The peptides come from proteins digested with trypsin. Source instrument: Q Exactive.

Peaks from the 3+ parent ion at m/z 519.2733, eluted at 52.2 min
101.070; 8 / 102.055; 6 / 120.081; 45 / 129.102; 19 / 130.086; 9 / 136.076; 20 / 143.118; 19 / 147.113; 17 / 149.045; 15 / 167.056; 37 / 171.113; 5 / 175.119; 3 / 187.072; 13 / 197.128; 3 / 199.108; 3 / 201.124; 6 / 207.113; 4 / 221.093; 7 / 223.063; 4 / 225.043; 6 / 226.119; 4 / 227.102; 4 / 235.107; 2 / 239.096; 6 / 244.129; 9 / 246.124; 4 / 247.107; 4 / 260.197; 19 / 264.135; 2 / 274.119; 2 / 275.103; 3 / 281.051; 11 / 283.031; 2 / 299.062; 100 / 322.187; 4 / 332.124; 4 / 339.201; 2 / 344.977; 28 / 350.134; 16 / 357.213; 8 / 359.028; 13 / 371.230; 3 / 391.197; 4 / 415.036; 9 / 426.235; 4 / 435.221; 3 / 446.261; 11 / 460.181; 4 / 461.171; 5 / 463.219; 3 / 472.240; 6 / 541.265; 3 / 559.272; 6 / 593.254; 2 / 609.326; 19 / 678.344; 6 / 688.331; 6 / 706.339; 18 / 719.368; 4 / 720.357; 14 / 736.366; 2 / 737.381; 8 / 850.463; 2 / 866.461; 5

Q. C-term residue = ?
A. Lysine, K.

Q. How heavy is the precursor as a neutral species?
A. The neutral mass is 1554.798 Da, from (m/z − 1.00728) × 3.

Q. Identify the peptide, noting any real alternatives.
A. KDIDSFIQYGEIK, 99%

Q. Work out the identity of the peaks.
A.
101.070 immonium Q
102.055 immonium E
120.081 immonium F
129.102 y1-H2O
130.086 y1-NH3
136.076 immonium Y
147.113 y1
226.119 b2-H2O
227.102 b2-NH3
244.129 b2
260.197 y2
332.124 internal DSF-H2O
339.201 b3-H2O
350.134 internal DSF
357.213 b3
371.230 y3-H2O
446.261 y4
463.219 internal IDSF
472.240 b4
541.265 b5-H2O
559.272 b5
609.326 y5
678.344 a6
688.331 b6-H2O
706.339 b6
719.368 y6-H2O
720.357 y6-NH3
737.381 y6
850.463 y7

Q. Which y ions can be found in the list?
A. y1, y2, y4, y5, y6 and y7.

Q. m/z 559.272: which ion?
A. m/z: 559.272 | Ion: b5 | Description: the first 5 residues (KDIDS), charge 1+